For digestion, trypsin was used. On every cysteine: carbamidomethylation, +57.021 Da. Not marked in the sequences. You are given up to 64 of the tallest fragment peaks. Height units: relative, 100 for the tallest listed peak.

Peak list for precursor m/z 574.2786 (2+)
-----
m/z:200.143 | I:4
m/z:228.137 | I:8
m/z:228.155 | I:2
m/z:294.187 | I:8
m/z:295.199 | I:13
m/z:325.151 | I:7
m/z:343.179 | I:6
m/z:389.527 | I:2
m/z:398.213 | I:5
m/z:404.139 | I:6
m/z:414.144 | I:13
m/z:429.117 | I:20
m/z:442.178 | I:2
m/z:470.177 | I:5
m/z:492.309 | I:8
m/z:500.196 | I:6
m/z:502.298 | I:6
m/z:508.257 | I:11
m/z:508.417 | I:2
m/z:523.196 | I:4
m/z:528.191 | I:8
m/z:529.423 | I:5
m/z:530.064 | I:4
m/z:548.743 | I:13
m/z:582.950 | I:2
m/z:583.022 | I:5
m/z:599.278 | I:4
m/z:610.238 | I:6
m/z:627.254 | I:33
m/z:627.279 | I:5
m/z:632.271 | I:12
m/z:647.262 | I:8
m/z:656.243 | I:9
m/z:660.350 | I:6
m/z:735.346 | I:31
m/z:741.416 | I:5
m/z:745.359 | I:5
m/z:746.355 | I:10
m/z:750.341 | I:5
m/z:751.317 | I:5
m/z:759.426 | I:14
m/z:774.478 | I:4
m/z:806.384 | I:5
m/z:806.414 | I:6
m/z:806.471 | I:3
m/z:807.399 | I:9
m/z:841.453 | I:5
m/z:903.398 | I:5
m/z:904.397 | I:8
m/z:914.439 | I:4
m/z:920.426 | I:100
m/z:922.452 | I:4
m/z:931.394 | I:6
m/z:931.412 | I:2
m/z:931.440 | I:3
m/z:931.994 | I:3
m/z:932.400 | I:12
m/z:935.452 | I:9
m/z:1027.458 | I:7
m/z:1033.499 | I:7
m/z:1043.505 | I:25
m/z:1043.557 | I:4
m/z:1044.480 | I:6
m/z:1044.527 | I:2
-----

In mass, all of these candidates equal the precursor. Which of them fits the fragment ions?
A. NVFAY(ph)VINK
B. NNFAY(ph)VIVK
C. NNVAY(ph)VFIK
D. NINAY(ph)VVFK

Answer: D, NINAY(ph)VVFK. Tally of matched b and y ions: 1 for A, 1 for B, 1 for C and 4 for D.

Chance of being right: 99%
Marked peaks:
* 735.346 = y5
* 806.384 = y6
* 920.426 = y7
* 656.243 = b5
* 903.398 = y7-NH3
* 325.151 = b3-NH3
* 414.144 = int. AY(ph)V
* 429.117 = int. NAY(ph)